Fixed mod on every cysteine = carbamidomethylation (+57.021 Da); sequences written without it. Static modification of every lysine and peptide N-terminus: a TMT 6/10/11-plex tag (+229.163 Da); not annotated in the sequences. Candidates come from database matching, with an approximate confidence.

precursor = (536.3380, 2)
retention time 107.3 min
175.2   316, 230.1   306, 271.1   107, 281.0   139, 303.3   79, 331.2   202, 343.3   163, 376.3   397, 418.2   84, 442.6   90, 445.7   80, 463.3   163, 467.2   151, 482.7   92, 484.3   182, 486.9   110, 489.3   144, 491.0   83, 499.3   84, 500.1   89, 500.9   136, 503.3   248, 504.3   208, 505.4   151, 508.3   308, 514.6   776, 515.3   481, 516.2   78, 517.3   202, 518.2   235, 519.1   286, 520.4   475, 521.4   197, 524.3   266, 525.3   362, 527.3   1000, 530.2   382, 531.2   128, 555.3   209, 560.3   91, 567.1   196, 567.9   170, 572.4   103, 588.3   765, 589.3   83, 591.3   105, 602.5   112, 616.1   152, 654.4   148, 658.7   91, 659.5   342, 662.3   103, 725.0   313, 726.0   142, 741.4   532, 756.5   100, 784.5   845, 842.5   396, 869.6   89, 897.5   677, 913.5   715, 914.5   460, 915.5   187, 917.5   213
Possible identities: {"TSVAPVLR": "very strong, 99%"}
PTMs: only the fixed ones | Molecular formula: C45[13C]4H87N12[15N]O13 | Calculated mass: 1070.6651 Da | Mass error: -3.4 ppm | Explained intensity: 37% | Bond coverage: 6 of 7 | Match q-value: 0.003 | Protein match: Polypyrimidine tract-binding protein 1 (Ptbp1, Q00438) | Residues: 114-121 | Species: Rattus norvegicus | Observed mass: 1070.661 Da
Interpreted peaks: {"527.3": "prec-H2O++", "784.5": "b6", "588.3": "b4", "897.5": "b7", "741.4": "y7", "175.2": "y1", "555.3": "y5", "331.2": "b1", "517.3": "b3", "484.3": "y4", "467.2": "y4-NH3", "654.4": "y6", "489.3": "a3", "756.5": "a6", "560.3": "a4", "869.6": "a7", "499.3": "b3-H2O", "418.2": "b2", "589.3": "b4 13C", "303.3": "a1"}

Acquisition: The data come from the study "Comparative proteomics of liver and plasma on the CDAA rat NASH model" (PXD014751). This sample is of Rattus norvegicus origin. Rats were fed a choline-deficient L-amino acid-defined (CDAA) diet with cholesterol to induce NASH or a choline-supplemented (CSAA) control diet, and liver and plasma were profiled by TMT proteomics at 12 weeks to find fibrosis-predictive plasma biomarkers. Healthy and diseased animals were distributed equally across TMT plexes, and the results were integrated with liver RNA-Seq and histology. Conditions of this sample: strain: Han Wistar (RjHan:WI); time: 12 weeks on diet; diet: CDAA and CSAA animals mixed in one TMT plex. Proteins were proteolysed with trypsin. The peptide ions were fragmented by CID; the mass spectrometer was Orbitrap Fusion Lumos. The fragment scans are low resolution (about ±0.5 m/z).